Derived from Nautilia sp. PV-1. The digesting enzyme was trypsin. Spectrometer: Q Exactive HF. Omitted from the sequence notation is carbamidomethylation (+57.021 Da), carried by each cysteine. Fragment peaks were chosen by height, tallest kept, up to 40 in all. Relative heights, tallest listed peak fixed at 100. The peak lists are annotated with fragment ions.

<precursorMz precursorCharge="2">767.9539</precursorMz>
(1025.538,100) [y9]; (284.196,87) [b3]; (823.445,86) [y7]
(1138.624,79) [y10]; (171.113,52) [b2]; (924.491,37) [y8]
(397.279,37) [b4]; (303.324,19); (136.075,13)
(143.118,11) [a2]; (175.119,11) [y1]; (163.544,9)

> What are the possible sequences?
AVLLLTTPFGFSLR - confident, 99%